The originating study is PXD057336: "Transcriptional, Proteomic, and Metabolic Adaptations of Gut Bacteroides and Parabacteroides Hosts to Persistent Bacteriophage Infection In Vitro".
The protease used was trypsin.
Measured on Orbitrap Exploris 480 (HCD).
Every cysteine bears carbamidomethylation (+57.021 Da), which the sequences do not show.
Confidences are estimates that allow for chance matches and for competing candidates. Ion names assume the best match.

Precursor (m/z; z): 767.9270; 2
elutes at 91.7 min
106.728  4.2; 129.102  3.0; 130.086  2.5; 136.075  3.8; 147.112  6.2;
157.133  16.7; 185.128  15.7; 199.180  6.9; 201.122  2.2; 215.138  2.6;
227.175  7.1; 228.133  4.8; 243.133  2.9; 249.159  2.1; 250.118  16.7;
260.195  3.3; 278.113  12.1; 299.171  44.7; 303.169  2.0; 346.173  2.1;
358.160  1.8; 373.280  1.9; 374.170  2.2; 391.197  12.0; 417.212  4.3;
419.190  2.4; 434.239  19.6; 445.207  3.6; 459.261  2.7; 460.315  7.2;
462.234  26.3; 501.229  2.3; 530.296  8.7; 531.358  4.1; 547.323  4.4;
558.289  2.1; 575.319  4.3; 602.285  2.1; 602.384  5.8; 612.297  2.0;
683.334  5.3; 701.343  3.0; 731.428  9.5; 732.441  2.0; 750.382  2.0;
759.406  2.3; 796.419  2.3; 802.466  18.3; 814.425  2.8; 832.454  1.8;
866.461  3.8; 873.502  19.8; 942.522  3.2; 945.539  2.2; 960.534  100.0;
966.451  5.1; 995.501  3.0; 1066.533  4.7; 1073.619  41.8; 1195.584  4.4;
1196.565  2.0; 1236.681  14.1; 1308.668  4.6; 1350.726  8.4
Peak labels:
* 147.11 = y1 +K
* 260.20 = y2 +I
* 373.28 = y3 +L
* 460.32 = y4 +S
* 602.38 = y6 +AA
* 731.43 = y7 +E
* 802.47 = y8 +A
* 873.50 = y9 +A
* 960.53 = y10 +S
* 1073.62 = y11 +I
* 1236.68 = y12 +Y
* 1350.73 = y13 +N
* 185.13 = b2 +AL
* 299.17 = b3 +N
* 462.23 = b4 +Y
* 575.32 = b5 +I
* 129.10 = y1-H2O
* 130.09 = y1-NH3
* 942.52 = y10-H2O
* 445.21 = b4-NH3
* 558.29 = b5-NH3
* 157.13 = a2
* 434.24 = a4
* 547.32 = a5
* 759.41 = precursor-NH3++
* 199.18 = int LI-CO
* 201.12 = int IS
* 227.18 = int LI
* 228.13 = int LN
* 250.12 = int NY-CO
* 278.11 = int NY
* 391.20 = int LNY
* 136.08 = Y immonium
Match: ALNYISAAEAASLIK (high)
Precursor error: -0.5 ppm
Explained intensity: 82%
Bonds covered: 12 of 14
Measured neutral mass: 1533.839 Da